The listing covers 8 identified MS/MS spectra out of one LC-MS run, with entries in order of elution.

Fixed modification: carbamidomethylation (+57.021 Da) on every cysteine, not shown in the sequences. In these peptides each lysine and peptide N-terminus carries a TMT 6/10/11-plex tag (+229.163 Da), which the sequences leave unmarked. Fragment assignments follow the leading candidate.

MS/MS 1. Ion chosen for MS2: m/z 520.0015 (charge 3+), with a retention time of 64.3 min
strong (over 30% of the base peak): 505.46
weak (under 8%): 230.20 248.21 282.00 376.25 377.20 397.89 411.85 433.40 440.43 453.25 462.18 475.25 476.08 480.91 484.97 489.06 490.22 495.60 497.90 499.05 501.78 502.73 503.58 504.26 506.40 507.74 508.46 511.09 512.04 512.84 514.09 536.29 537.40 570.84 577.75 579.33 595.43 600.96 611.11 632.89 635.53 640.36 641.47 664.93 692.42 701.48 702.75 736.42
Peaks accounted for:
ion	m/z
y1	376.25
y1 M+1	377.20
b5(2+)	411.85
precursor-H2O(3+)	514.09
y2	536.29
y2 M+1	537.40
y3	635.53
Matches:
1. RILPLTVCK | 90%
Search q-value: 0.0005

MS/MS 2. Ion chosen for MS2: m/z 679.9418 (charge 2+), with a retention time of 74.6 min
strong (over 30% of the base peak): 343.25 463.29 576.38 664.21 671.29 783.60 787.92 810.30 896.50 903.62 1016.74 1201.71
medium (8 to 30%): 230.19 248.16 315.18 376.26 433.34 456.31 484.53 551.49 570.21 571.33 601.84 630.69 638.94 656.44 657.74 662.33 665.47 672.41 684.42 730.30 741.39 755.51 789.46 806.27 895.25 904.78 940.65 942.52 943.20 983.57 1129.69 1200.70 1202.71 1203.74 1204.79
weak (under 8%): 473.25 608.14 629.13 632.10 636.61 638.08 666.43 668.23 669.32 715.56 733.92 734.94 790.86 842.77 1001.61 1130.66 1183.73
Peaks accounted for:
ion	m/z
a1	315.18
b1	343.25
y1	376.26
b2	456.31
y2	463.29
y3	576.38
a4	656.44
precursor-H2O(2+)	671.29
b4	684.42
a5	755.51
b5	783.60
y5	789.46
b6	896.50
y6	903.62
y6 M+1	904.78
b7	983.57
y7	1016.74
Matches:
1. LLNNVISK | 99%
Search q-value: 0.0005

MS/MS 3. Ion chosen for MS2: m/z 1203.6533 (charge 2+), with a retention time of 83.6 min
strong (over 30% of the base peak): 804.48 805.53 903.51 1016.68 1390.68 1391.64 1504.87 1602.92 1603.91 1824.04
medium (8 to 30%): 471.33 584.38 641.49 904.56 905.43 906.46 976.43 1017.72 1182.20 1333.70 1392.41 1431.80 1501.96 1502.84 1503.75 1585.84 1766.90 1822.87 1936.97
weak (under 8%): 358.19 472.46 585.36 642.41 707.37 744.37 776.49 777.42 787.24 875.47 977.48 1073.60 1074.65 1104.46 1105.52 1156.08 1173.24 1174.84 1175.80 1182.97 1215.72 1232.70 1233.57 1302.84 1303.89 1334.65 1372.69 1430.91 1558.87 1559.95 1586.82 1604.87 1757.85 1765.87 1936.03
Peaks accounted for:
ion	m/z
b1	358.19
b2	471.33
b2 M+1	472.46
b3	584.38
b3 M+1	585.36
b4	641.49
b4 M+1	642.41
y7	707.37
a5	776.49
b5 or y8	804.48
a6	875.47
b6	903.51
b6 M+1	904.56
y9	905.43
y9 M+1	906.46
y10	976.43
y10 M+1	977.48
b7	1016.68
b8	1073.60
y11	1104.46
b9	1174.84
b9 M+1	1175.80
y12-NH3	1215.72
y12	1232.70
y12 M+1	1233.57
b10	1302.84
y13	1333.70
y13 M+1	1334.65
y14-H2O	1372.69
y14	1390.68
b11	1430.91
b12	1501.96
b12 M+1	1502.84
y15	1503.75
b13-NH3 or y16-NH3	1585.84
y16 or b13	1602.92
y17	1765.87
y18	1822.87
y19	1936.03
Matches:
1. QIIGYVIGTQQATPGPAYSGR | 99%
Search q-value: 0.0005

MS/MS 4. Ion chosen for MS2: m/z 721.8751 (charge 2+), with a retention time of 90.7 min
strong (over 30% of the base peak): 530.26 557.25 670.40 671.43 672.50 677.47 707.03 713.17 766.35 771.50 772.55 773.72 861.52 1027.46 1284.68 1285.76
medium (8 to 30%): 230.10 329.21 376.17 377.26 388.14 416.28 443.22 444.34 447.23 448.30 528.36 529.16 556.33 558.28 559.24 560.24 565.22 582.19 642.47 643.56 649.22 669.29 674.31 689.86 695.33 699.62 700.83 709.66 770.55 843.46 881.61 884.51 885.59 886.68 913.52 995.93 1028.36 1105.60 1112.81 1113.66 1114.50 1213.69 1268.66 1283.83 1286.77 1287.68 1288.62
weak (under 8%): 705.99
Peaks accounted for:
ion	m/z
a1	388.14
b1	416.28
b2	530.26
y4-NH3	565.22
y4	582.19
y5	669.29
b3	677.47
precursor-H2O(2+)	713.17
y6	766.35
b5-H2O	843.46
b5	861.52
y7	913.52
y8	1027.46
y8 M+1	1028.36
b7	1105.60
b8	1268.66
Matches:
1. WNFPSPFYR | 99%
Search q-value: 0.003

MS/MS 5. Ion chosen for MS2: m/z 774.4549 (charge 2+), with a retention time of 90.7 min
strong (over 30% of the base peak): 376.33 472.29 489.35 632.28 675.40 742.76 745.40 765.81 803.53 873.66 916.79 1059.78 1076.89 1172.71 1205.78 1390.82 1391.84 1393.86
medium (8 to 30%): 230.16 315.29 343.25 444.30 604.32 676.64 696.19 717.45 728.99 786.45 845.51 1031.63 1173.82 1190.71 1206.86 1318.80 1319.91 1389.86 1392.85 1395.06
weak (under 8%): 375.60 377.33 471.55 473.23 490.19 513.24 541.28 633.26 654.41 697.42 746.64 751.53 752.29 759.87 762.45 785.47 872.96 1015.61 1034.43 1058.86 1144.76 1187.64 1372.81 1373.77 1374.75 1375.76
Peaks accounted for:
ion	m/z
a1	315.29
b1	343.25
y1	376.33
y1 M+1	377.33
a2	444.30
b2	472.29
b2 M+1	473.23
y2	489.35
y2 M+1	490.19
a3	604.32
b3	632.28
b3 M+1	633.26
y3	675.40
a4	717.45
b4	745.40
precursor-H2O(2+)	765.81
y4-H2O	785.47
y4-NH3	786.45
y4	803.53
a5	845.51
b5	873.66
y5	916.79
a6	1031.63
b6	1059.78
y6	1076.89
a7	1144.76
b7	1172.71
b7 M+1	1173.82
y7-H2O	1187.64
y7	1205.78
y7 M+1	1206.86
Matches:
1. LECLQWLK | 99%
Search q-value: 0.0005

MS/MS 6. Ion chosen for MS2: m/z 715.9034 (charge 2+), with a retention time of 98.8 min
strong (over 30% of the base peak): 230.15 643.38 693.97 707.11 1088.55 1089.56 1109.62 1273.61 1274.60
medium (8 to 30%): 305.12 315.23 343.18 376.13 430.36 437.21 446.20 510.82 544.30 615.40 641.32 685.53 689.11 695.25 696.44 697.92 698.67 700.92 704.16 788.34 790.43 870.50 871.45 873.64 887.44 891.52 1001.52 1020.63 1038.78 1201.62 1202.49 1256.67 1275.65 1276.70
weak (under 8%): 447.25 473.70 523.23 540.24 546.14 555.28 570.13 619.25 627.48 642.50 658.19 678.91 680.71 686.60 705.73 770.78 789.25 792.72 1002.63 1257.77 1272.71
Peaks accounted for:
ion	m/z
y2-NH3	305.12
a1	315.23
b1	343.18
y3-NH3	376.13
b2	430.36
y4-NH3	523.23
y4	540.24
b3	544.30
a4	615.40
y5	641.32
y5 M+1	642.50
b4	643.38
precursor-H2O(2+)	707.11
y6	788.34
y6 M+1	789.25
b5	790.43
y7-NH3	870.50
y7	887.44
b6	891.52
y8	1001.52
y8 M+1	1002.63
b7-H2O	1020.63
y9	1088.55
y9 M+1	1089.56
b8	1109.62
b9	1256.67
b9 M+1	1257.77
Matches:
1. ISNVFTFAFR | 99%
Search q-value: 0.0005

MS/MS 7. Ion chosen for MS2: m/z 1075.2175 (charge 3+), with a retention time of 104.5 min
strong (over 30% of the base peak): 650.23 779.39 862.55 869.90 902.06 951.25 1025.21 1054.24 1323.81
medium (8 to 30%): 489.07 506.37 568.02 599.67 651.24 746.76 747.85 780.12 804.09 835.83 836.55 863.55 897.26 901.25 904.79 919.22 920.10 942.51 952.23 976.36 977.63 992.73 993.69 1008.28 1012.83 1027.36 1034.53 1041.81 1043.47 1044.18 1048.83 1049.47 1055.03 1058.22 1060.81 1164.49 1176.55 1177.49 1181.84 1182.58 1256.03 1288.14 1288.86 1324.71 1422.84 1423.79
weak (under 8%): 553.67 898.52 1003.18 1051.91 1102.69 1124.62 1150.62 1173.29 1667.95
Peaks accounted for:
ion	m/z
y9(2+) or b4-H2O(2+)	489.07
y4	506.37
y6	650.23
y6 M+1	651.24
b9(2+)	779.39
y8	862.55
y8 M+1	863.55
a3	869.90
b12(2+)	951.25
y9	976.36
b4-NH3	977.63
b5	1051.91
b15(2+)	1124.62
y21(2+)	1164.49
y11	1176.55
b16(2+) or b6-NH3	1181.84
b18(2+)	1288.14
y12	1323.81
y12 M+1	1324.71
y13	1422.84
y13 M+1	1423.79
Matches:
1. YFKPGM[Oxidation]PFDLMVFVTNPDGSPAYR | 90%
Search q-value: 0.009

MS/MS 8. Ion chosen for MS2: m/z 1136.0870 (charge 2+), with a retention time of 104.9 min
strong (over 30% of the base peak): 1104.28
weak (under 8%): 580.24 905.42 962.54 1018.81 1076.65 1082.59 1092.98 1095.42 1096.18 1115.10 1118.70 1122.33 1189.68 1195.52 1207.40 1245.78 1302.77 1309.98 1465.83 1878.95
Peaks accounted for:
ion	m/z
y7	962.54
y8	1076.65
b7	1082.59
y9	1189.68
y10	1302.77
y11	1465.83
Matches:
1. VENSM[Oxidation]YIINPWVYLER | 90%
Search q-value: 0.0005

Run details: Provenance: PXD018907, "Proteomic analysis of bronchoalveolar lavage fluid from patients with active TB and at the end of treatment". Material from Homo sapiens was analysed. BALF supernatant filtered, concentrated, albumin/IgG depleted, acetone precipitated, FASP trypsin digestion, TMT 10-plex labelling, pooled, C18 StageTip high-pH fractionation (10 fractions); nanoLC C18, Orbitrap Fusion Lumos, positive DDA SPS-MS3. Experimental condition: material: bronchoalveolar lavage fluid supernatant; mixed groups: active TB pretreatment and end of treatment in one TMT set; extract: albumin and IgG depleted, C18 StageTip fractionated peptides; fraction: fraction 9. Digestion was done with trypsin. Spectra were recorded on Orbitrap Fusion Lumos using CID fragmentation. Fragment masses are of low resolution, good to about 0.5 m/z.